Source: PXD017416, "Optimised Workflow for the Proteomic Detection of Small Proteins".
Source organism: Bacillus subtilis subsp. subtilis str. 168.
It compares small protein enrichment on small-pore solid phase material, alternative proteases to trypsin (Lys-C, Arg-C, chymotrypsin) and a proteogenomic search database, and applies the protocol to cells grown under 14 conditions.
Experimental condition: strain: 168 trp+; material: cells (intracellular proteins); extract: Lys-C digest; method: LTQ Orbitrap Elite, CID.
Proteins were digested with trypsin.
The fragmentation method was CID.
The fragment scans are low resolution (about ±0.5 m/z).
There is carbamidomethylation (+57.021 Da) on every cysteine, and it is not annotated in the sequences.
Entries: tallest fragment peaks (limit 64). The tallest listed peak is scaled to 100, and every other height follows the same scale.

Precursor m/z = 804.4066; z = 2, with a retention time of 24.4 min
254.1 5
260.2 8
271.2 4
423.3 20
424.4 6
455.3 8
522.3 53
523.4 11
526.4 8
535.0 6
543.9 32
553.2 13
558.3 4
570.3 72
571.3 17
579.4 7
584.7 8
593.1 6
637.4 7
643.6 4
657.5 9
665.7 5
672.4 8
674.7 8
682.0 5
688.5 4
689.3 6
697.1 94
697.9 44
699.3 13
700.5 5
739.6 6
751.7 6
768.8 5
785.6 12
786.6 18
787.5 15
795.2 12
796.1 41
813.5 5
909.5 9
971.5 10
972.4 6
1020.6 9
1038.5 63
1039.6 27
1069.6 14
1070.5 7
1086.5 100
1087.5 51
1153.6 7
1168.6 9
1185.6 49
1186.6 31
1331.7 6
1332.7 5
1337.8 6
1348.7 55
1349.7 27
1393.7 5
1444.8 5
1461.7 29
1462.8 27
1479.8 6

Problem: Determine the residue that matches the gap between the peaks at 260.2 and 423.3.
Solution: The residue matching the gap of 163.1 is tyrosine (Y), residue mass 163.1.

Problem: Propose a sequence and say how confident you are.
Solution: NRLADENSADVYLK
Estimated confidence: 99%

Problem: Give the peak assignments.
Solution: 254.1: b2-NH3; 260.2: y2; 271.2: b2; 423.3: y3; 424.4: y3+i; 455.3: b4; 522.3: y4; 523.4: y4+i; 543.9: b10^2; 553.2: b5-NH3; 570.3: b5; 571.3: b5+i; 637.4: y5; 699.3: b6; 700.5: b6+i; 795.2: p-H2O^2; 813.5: b7; 909.5: y8; 971.5: b9; 972.4: b9+i; 1020.6: y9-H2O; 1038.5: y9; 1039.6: y9+i; 1086.5: b10; 1087.5: b10+i; 1153.6: y10; 1168.6: b11-NH3; 1185.6: b11; 1186.6: b11+i; 1331.7: b12-NH3; 1332.7: b12-NH3+i; 1337.8: y12; 1348.7: b12; 1349.7: b12+i; 1444.8: b13-NH3; 1461.7: b13; 1462.8: b13+i

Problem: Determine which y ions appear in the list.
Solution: y2, y3, y4, y5, y8, y9, y10 and y12.

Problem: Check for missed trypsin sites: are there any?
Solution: 1 missed, following R2.

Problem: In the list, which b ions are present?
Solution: b2, b4, b5, b6, b7, b9, b10, b11, b12 and b13.